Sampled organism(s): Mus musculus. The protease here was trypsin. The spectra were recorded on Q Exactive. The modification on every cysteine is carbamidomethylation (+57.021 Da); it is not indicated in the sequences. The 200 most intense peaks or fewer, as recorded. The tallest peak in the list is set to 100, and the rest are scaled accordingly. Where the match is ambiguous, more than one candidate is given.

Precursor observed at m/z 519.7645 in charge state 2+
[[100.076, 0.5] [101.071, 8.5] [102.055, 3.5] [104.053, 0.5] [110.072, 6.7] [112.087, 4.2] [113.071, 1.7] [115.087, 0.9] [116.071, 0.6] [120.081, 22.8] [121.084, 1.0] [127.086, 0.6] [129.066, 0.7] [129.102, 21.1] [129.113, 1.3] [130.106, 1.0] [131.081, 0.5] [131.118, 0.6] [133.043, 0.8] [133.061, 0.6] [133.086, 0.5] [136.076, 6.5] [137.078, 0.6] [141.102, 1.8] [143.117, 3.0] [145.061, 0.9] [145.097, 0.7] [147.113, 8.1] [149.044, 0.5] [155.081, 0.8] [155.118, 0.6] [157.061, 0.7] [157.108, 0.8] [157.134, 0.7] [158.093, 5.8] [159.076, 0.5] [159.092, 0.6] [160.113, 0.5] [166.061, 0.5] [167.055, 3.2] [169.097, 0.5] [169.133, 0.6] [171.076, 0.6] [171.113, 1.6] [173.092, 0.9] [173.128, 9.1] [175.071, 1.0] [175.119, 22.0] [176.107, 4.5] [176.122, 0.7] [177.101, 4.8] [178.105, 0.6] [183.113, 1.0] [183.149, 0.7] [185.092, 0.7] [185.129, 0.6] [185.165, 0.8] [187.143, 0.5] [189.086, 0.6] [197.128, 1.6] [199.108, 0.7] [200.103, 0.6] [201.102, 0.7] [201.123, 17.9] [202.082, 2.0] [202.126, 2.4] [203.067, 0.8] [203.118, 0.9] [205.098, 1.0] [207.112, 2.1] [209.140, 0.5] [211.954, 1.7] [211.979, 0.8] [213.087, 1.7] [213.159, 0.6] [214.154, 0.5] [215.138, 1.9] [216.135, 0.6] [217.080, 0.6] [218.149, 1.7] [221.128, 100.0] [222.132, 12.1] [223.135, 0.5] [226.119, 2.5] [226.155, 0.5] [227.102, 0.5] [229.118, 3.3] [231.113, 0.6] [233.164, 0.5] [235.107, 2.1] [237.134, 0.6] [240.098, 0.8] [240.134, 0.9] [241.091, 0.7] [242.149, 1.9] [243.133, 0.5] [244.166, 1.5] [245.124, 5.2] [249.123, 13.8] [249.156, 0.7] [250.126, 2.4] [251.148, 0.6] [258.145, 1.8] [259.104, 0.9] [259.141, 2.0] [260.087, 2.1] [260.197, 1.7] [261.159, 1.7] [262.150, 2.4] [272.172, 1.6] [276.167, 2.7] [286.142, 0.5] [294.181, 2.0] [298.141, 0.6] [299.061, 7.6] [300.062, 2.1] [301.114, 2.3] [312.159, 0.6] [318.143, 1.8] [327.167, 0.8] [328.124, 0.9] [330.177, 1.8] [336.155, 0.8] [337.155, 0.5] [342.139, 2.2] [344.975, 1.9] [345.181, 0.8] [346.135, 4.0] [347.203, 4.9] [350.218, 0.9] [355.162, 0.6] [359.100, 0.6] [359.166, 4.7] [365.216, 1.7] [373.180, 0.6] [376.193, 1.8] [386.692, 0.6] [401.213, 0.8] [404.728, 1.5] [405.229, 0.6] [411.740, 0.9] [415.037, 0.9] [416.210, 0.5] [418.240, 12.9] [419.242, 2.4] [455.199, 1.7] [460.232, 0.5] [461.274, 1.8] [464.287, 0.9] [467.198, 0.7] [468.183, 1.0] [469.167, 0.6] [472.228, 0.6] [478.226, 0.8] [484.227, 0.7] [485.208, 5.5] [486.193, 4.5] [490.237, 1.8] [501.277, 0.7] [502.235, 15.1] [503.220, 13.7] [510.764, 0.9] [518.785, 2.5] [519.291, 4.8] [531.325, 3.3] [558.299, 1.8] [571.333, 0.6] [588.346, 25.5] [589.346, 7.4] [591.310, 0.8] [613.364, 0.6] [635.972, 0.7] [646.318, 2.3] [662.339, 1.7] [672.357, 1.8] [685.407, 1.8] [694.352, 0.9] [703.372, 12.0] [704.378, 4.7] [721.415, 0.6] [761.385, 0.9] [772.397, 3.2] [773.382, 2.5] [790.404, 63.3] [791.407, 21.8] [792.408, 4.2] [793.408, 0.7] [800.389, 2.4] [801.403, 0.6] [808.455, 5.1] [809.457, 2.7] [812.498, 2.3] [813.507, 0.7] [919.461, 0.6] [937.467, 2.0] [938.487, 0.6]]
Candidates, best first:
* TFSDGLAATR [99%]
Theoretical neutral mass: 1037.5142 Da | Precursor error: +0.3 ppm | Intensity explained: 57% | Protein's organism: Mus musculus
Explained peaks:
mz,ion
175.12,y1
276.17,y2
347.20,y3
418.24,y4
531.33,y5
588.35,y6
703.37,y7
790.40,y8
937.47,y9
249.12,b2
336.16,b3
157.11,y1-H2O
158.09,y1-NH3
259.14,y2-NH3
330.18,y3-NH3
401.21,y4-NH3
772.40,y8-H2O
773.38,y8-NH3
919.46,y9-H2O
460.23,y9-H2O(2+)
231.11,b2-H2O
318.14,b3-H2O
221.13,a2
510.76,prec-H2O(2+)
143.12,internal GL-CO
145.10,internal AT-CO
155.08,internal AT-H2O
157.13,internal LA-CO
171.11,internal GL
173.09,internal AT
175.07,internal SD-CO
185.13,internal LA
203.07,internal SD
207.11,internal FS-CO
235.11,internal FS
242.15,internal GLA
260.09,internal SDG
286.14,internal DGL
112.09,Imm-R-NH3
120.08,Imm-F
129.11,Imm-R
121.08,Imm-F+i
176.12,y1+i
222.13,a2+i
223.14,a2+2i
250.13,b2+i
419.24,y4+i
589.35,y6+i
704.38,y7+i
791.41,y8+i
792.41,y8+2i
793.41,y8+3i